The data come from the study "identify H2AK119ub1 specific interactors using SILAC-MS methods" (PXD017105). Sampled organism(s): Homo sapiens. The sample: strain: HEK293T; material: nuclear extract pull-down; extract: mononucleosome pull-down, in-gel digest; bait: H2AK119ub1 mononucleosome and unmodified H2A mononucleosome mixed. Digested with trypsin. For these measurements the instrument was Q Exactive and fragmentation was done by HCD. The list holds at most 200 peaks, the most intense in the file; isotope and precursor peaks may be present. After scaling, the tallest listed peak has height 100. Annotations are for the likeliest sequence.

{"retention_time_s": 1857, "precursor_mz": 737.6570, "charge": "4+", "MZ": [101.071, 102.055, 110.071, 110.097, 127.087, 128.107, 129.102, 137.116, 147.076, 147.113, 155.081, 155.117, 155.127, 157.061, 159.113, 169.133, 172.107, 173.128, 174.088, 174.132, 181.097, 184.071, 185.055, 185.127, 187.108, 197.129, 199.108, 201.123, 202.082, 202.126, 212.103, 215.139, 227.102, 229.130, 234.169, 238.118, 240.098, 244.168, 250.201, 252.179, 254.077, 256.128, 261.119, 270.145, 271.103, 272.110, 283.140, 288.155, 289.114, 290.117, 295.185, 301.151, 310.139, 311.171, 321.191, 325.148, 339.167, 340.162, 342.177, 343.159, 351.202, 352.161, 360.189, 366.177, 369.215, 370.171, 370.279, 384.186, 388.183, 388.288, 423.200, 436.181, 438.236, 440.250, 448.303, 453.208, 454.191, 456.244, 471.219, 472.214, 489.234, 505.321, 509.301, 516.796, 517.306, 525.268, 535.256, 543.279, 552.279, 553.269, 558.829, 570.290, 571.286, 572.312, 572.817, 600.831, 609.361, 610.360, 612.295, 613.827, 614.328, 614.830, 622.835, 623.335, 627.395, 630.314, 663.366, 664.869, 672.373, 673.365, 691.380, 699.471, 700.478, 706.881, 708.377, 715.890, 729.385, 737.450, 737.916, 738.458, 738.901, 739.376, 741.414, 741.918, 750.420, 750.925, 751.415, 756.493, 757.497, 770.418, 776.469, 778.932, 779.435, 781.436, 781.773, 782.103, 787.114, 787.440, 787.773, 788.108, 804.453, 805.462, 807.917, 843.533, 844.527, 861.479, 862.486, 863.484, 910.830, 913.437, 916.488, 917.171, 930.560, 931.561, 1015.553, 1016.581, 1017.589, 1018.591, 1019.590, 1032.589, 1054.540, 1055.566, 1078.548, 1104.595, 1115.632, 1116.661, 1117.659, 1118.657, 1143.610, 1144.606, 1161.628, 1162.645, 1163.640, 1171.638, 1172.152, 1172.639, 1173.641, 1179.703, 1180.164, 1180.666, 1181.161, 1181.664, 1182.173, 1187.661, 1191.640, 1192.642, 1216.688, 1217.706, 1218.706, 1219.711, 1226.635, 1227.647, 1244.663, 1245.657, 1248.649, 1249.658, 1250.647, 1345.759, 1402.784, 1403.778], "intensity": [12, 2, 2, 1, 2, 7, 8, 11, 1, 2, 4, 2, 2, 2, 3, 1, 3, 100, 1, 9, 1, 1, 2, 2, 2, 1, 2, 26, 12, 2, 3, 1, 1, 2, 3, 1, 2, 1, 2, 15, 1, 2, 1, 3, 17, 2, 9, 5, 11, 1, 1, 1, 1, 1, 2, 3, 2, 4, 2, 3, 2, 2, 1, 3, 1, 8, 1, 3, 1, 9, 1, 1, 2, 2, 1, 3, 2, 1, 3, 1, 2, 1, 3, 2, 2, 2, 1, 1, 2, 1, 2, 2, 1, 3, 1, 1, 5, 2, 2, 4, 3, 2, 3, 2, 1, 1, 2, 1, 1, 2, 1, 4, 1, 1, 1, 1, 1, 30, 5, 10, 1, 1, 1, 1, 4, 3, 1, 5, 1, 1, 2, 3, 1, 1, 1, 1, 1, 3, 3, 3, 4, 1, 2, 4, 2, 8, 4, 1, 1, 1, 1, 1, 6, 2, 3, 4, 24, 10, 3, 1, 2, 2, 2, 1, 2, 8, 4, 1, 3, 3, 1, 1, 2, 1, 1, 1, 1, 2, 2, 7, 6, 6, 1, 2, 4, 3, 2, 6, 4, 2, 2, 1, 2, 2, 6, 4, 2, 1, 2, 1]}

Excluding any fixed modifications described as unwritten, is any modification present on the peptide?
Yes, it bears a heavy SILAC label on R9, a heavy SILAC label on K28 and a heavy SILAC label on K30.

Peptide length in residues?
It has 30 residues.

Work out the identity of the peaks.
173.128 a2
201.123 b2
1017.589 y10
271.103 int SNS-H2O
252.179 y2
101.071 Imm-Q
202.082 int SN
137.116 y1-H2O
289.114 int SNS
1018.591 y10+i
283.140 int PGQ
174.132 a2+i
388.288 y3
1116.661 y11
1180.666 y24²⁺
1217.706 y12
1181.161 y24²⁺+i
1181.664 y24²⁺+2i
930.560 y9
609.361 y12²⁺
756.493 y7
288.155 b3
750.420 y15²⁺
843.533 y8
699.471 y6
1191.640 b12
1117.659 y11+i
1218.706 y12+i
155.081 int PG
340.162 int GPGQ
234.169 y2-H2O
788.108 y24³⁺+2i
787.440 y24³⁺
270.145 b3-H2O
343.159 int SGPT
750.925 y15²⁺+i
384.186 b4-H2O
778.932 y16²⁺
509.301 y10²⁺
1019.590 y10+2i
159.113 int VS-CO
787.773 y24³⁺+i
212.103 int GPG
471.219 b5-H2O
1192.642 b12+i
256.128 int GPT
321.191 int PGR[Label:13C(6)15N(4)]
202.126 b2+i
187.108 int VS
558.829 y11²⁺
1163.640 a12
1402.784 y14
931.561 y9+i
127.087 int PG-CO
250.201 int IK[Label:13C(6)15N(2)]
570.290 b6-H2O
155.127 y1
199.108 int PT
1219.711 y12+2i
489.234 b5
388.183 int VSNS
238.118 int GPT-H2O
741.414 y15-H2O²⁺
184.071 int SN-H2O
301.151 int VSN
1182.173 y24²⁺+3i
757.497 y7+i
779.435 y16²⁺+i
174.088 int SN-CO
1118.657 y11+2i
770.418 y16-NH3²⁺
715.890 b15-H2O²⁺
181.097 int PT-H2O
700.478 y6+i
664.869 y13-NH3²⁺
448.303 int PTIK[Label:13C(6)15N(2)]
1403.778 y14+i
1345.759 y13
197.129 int VP
169.133 int VP-CO
369.215 int GPTI
290.117 int SNS+i
370.279 y3-H2O
741.918 y15-H2O²⁺+i
1104.595 b11
916.488 b19²⁺
215.139 int TI

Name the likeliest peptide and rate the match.
TVSNSVPGR[Label:13C(6)15N(4)]PVSSLGPGQTVSSSGPTIK[Label:13C(6)15N(2)]PK[Label:13C(6)15N(2)]
Conf.: 0.99
Close rivals: none found

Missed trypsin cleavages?
Zero.

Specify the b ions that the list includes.
b2, b3, b5, b11, b12 and b19.

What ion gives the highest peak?
The identity of the m/z 173.128 peak is a2: the first 2 residues (TV), charge 1+, minus CO.

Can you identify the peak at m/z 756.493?
m/z 756.493: y7, the last 7 residues (GPTIKPK), charge 1+.